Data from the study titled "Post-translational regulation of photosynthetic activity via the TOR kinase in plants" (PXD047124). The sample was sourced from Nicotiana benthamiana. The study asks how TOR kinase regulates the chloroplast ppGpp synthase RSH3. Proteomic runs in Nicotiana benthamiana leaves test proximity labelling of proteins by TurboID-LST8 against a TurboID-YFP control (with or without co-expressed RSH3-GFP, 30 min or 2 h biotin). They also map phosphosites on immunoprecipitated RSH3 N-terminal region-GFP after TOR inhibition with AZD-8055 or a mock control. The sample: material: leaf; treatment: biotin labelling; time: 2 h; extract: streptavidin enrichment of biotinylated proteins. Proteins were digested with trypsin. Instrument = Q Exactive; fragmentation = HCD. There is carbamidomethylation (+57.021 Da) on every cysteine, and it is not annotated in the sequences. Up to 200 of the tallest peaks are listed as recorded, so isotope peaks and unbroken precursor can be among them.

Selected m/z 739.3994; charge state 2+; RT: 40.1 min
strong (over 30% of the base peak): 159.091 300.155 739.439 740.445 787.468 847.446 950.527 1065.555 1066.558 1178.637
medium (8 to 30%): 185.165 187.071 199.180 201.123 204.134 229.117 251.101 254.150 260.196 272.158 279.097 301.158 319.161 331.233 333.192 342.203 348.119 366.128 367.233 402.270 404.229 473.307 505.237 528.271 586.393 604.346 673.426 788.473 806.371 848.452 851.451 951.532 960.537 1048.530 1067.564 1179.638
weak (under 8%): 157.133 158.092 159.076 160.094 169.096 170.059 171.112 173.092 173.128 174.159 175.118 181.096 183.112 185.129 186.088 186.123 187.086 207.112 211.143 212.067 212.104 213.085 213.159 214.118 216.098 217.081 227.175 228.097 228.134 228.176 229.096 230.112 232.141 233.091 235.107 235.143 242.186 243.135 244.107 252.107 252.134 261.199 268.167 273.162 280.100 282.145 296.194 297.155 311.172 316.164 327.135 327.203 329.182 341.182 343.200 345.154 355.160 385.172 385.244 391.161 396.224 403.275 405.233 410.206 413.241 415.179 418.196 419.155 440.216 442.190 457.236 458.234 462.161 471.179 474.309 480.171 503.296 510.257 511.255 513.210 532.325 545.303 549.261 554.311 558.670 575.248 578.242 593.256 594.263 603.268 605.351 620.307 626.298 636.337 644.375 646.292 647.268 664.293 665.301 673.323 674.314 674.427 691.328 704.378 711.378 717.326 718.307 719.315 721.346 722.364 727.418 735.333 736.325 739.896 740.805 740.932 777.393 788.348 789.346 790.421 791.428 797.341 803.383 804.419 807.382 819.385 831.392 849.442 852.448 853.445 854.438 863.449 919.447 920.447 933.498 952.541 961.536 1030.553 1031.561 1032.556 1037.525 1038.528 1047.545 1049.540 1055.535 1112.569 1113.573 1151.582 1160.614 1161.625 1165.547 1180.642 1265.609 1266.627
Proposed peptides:
1. ADLLDYNSLAAAIK [0.99]
Modifications: none; Molecular formula: C66H108N16O22; Calculated mass: 1476.7824 Da; Mass error: +1.2 ppm; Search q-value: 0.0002; Protein match: Cinnamoyl-CoA reductase 2-like (LOC104231439, A0A1U7WZC0); Location: 64-77; Observed mass: 1476.784 Da
Fragment matches:
ion	m/z
LA-CO internal	157.133
a2	159.076
SL-CO internal	173.128
SL-H2O internal	183.112
LA internal	185.129
b2	187.071
LL-CO internal	199.180
SL internal	201.123
AAA internal	214.118
LL internal	227.175
LL internal isotope	228.176
DL internal	229.117
y2-H2O	242.186
DY-CO internal	251.101
DY-CO internal isotope	252.107
y2	260.196
y2 isotope	261.199
a3	272.158
a3 isotope	273.162
DY internal	279.097
DY internal isotope	280.100
b3-H2O	282.145
b3	300.155
b3 isotope	301.158
LAAA internal	327.203
y3	331.233
DLL internal	342.203
y4-NH3	385.244
y4	402.270
y4 isotope	403.275
b4	413.241
y5	473.307
y5 isotope	474.309
DYNS internal	480.171
b5-H2O	510.257
b5	528.271
y6	586.393
b6-H2O	673.323
y7	673.426
y7 isotope	674.427
b6	691.328
y8	787.468
b7-NH3	788.348
y8 isotope	788.473
y9-NH3	933.498
y9	950.527
y9 isotope	951.532
y9 2nd isotope	952.541
y10-H2O	1047.545
y10-NH3	1048.530
y10-NH3 isotope	1049.540
y10	1065.555
y10 isotope	1066.558
y10 2nd isotope	1067.564
y11	1178.637
y11 isotope	1179.638
y11 2nd isotope	1180.642